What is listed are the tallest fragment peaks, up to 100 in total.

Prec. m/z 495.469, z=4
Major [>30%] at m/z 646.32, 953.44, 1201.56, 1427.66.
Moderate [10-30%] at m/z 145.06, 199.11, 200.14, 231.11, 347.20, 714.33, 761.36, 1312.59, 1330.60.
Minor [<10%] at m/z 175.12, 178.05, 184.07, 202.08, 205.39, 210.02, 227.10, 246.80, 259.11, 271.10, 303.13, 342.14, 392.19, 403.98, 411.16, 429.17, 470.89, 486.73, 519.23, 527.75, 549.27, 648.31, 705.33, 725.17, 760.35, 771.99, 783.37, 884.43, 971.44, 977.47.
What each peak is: y1 = 175.12; y3 = 347.20; y5 = 549.27; y6 = 646.32; y7 = 783.37; y7++ = 392.19; y8 = 884.43; y9 = 971.44; b2 = 145.06; b3 = 202.08; y9-H2O = 953.44; b3-H2O = 184.07; b4-H2O = 271.10; b6-H2O = 429.17; int(TP) = 199.11; int(GSGT) = 303.13
Peptide: SGGSGTPE[Carbamidomethyl]FMSTHPSDATR
Estimated probability: 45%
Lower-ranked matches: SGGSGTPEFM[Carbamidomethyl]STHPSDATR [40%]; other [15%]
The site of the modification is ambiguous.

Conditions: The sample was sourced from Flavobacterium johnsoniae. The study asks which PorP/SprF-like shuttle proteins recognize Type B C-terminal domains (CTDs) of type IX secretion substrates in Flavobacterium johnsoniae. Strains producing sfGFP fused to various CTDs, or periplasmic sfGFP as a control, were cross-linked and anti-GFP pull-downs were analysed by label-free quantitative proteomics, with three biological replicates each injected three times. Digestion of the proteins employed trypsin. Instrument used: Q Exactive Plus. Note that fragments of known charge are reported as if singly charged.